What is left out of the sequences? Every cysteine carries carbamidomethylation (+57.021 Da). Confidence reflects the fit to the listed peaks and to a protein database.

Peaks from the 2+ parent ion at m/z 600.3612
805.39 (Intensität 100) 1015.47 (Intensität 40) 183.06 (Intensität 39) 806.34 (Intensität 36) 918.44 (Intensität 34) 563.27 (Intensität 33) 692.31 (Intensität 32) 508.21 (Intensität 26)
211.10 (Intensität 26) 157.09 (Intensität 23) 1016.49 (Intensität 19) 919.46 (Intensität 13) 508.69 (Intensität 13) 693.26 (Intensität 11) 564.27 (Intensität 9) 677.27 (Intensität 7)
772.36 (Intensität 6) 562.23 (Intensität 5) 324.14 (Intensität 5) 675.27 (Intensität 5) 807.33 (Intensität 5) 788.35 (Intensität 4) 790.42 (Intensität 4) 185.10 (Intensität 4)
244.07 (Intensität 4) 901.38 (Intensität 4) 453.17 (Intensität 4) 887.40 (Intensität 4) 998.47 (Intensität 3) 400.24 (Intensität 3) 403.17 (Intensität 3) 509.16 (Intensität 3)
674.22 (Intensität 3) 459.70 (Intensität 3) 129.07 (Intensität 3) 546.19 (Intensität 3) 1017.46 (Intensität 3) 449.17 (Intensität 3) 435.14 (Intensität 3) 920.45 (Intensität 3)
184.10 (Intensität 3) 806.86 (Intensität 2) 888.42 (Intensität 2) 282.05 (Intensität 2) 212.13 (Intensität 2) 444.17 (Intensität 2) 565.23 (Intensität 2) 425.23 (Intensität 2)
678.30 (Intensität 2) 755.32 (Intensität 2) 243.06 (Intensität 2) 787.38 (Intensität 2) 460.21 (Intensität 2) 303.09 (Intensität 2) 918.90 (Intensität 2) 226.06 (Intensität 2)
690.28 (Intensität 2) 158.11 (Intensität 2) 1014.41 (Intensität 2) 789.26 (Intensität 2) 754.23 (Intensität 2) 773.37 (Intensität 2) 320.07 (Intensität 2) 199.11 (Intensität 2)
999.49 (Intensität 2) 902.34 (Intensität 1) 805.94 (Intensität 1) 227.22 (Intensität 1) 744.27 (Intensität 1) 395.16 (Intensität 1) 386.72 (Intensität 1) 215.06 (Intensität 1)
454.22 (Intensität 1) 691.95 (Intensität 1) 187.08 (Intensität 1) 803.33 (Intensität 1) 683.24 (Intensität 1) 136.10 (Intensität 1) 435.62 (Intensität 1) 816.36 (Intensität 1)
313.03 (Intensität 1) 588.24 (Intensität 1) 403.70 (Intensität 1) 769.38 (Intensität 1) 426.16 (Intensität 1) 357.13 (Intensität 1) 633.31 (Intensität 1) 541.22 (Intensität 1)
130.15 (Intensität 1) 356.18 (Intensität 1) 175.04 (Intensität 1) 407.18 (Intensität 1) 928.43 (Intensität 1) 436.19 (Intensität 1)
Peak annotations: {"y2 +PK": 244.07, "y3 +R": 400.24, "y4 +Y": 563.27, "y5 +E": 692.31, "y6 +L": 805.39, "y6++": 403.17, "y7 +L": 918.44, "y7++": 459.70, "y8 +P": 1015.47, "y8++": 508.69, "b2 +AI": 185.10, "b3 +P": 282.05, "y1-H2O": 129.07, "y4-NH3": 546.19, "y5-H2O": 674.22, "y5-NH3": 675.27, "y6-NH3": 788.35, "y7-NH3": 901.38, "y8-NH3": 998.47, "a2": 157.09, "a7": 772.36, "y4 13C": 564.27, "y5 13C": 693.26, "y6-NH3 13C": 789.26, "y7-NH3 13C": 902.34, "y8-NH3 13C": 999.49, "y8 13C": 1016.49}
What it could be:
* AIPLLEYRPK (prob. 0.99)
Modified residues: none
Matched intensity: 58%
Taxon: Trichodesmium erythraeum
Neutral mass: 1198.708 Da

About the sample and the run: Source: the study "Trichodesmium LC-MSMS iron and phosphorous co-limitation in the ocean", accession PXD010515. The specimen is from Trichodesmium erythraeum IMS101. Conditions of this sample: strain: IMS101. Digest: trypsin. The data come from Orbitrap Fusion. Fragment masses are of low resolution, good to about 0.5 m/z.